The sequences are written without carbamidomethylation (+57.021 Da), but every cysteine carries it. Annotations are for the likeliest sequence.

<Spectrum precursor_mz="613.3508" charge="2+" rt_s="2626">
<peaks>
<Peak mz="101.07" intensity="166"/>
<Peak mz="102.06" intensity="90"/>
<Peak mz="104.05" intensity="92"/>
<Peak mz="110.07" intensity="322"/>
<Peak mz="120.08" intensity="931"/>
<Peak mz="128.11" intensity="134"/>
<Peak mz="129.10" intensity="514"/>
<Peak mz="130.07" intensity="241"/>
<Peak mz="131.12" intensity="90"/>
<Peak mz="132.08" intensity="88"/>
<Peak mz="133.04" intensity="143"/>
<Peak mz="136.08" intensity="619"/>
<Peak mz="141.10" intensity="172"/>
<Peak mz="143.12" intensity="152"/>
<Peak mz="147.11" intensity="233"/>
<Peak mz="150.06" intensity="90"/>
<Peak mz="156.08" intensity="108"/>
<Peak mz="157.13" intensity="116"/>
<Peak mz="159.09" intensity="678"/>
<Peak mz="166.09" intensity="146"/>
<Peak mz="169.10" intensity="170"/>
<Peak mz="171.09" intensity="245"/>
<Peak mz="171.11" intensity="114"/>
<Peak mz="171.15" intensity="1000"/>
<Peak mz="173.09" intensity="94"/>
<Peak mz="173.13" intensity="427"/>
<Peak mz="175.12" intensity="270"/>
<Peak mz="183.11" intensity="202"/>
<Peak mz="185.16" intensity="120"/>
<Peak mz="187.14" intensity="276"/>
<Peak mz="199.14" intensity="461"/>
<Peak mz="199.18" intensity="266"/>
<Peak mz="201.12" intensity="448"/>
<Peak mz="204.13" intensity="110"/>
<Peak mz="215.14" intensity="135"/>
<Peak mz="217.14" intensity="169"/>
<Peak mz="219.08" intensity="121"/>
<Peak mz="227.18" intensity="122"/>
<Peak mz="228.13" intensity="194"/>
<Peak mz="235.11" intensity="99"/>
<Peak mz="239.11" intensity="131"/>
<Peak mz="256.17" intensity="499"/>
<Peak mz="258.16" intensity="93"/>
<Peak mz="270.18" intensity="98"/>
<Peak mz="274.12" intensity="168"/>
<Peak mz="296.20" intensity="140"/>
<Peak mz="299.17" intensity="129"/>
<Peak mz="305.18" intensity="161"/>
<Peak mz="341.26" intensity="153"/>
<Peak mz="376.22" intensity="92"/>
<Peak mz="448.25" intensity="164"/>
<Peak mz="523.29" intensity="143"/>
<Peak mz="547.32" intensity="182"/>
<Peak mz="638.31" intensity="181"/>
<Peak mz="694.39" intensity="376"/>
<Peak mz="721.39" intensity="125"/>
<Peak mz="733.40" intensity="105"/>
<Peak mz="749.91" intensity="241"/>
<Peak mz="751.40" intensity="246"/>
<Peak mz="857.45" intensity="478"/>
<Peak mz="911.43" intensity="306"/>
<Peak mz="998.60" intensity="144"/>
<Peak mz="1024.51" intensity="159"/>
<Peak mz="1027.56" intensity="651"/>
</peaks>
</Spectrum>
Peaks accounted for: {"120.08": "immonium F", "136.08": "immonium Y", "171.15": "a2", "175.12": "y1", "199.14": "b2", "256.17": "b3", "270.18": "internal-VGL", "448.25": "y4", "547.32": "y5", "694.39": "y6", "857.45": "y7", "1027.56": "y9"}
Peptide: VVGLYFVATTR
Confidence in the match: near certain
Also possible: n/a
Mods: none | Formula: C58H92N14O15 | Monoisotopic mass: 1224.6867 Da | Error: +0.3 ppm | Share of listed intensity explained: 37% | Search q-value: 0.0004 | Taxon: Arabidopsis thaliana | Measured neutral mass: 1224.687 Da
Looks chimeric with: VTLCLDFATGK (2+, m/z 612.82): y1 147.11, b2 201.12, y2 204.13, y3 305.18, y4 376.22, y5 523.29, y6 638.31, y7 751.40, y8 911.43, y9 1024.51

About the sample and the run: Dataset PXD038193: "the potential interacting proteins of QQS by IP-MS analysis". Material from Arabidopsis thaliana was analysed. Recorded for this sample: material: anthers; time: flower stage 12-15; genotype: wild type; extract: anti-FLAG immunoprecipitation. Proteolysis: trypsin. Spectra were acquired by HCD fragmentation; the instrument was LTQ.